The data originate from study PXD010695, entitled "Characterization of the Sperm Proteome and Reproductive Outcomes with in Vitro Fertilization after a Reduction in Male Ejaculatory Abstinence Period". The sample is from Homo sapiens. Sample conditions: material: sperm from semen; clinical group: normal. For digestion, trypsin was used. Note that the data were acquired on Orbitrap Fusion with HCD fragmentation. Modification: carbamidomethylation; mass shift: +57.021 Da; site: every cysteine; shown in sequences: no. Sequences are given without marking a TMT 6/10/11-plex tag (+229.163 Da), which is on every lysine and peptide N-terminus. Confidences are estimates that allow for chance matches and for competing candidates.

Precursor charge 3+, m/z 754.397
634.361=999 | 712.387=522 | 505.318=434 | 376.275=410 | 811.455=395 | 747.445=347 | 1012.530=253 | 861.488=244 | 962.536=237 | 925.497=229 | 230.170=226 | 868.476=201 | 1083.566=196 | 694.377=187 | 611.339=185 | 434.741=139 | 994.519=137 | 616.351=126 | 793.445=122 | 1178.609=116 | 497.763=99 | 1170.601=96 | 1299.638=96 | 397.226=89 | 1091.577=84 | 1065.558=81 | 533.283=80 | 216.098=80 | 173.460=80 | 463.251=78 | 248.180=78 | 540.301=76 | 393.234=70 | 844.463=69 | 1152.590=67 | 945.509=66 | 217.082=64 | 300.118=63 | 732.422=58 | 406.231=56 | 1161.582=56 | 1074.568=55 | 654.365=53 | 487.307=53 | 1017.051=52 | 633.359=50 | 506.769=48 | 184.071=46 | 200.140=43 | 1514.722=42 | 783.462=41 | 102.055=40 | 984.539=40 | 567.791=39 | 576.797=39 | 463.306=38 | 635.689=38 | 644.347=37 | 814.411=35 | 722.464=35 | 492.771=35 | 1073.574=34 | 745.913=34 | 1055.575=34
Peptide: YFATVGGSASETNIEEK - 99%
Mods: only the fixed ones; Elemental formula: C94[13C]8H159N21[15N]2O34; Explained intensity: 82%; Species: Homo sapiens; Precursor neutral mass: 2260.169 Da; Residues the ladder does not order: none
Peak labels:
634.361=999 = y3 | 712.387=522 = b4 | 505.318=434 = y2 | 376.275=410 = y1 | 811.455=395 = b5 | 747.445=347 = y4 | 1012.530=253 = b8 | 861.488=244 = y5 | 962.536=237 = y6 | 925.497=229 = b7 | 230.170=226 = whole tag | 868.476=201 = b6 | 1083.566=196 = b9 | 694.377=187 = b4-H2O | 611.339=185 = b3 | 434.741=139 = n/a | 994.519=137 = b8-H2O | 616.351=126 = y3-H2O | 793.445=122 = b5-H2O | 1178.609=116 = y8 | 497.763=99 = n/a | 1170.601=96 = b10 | 1299.638=96 = b11 | 397.226=89 = n/a | 1091.577=84 = y7 | 1065.558=81 = b9-H2O | 533.283=80 = n/a | 216.098=80 = internal-TN | 173.460=80 = n/a | 463.251=78 = n/a | 248.180=78 = n/a | 540.301=76 = b2 | 393.234=70 = b1 | 844.463=69 = y5-NH3 | 1152.590=67 = b10-H2O | 945.509=66 = y6-NH3 | 217.082=64 = internal-SE | 300.118=63 = n/a | 732.422=58 = n/a | 406.231=56 = n/a | 1161.582=56 = y8-NH3 | 1074.568=55 = n/a | 654.365=53 = n/a | 487.307=53 = y2-H2O | 1017.051=52 = n/a | 633.359=50 = n/a | 506.769=48 = n/a | 184.071=46 = n/a | 200.140=43 = n/a | 1514.722=42 = b13 | 783.462=41 = a5 | 102.055=40 = imm. E | 984.539=40 = a8 | 567.791=39 = n/a | 576.797=39 = n/a | 463.306=38 = n/a | 635.689=38 = n/a | 644.347=37 = n/a | 814.411=35 = n/a | 722.464=35 = n/a | 492.771=35 = n/a | 1073.574=34 = y7-H2O | 745.913=34 = n/a | 1055.575=34 = a9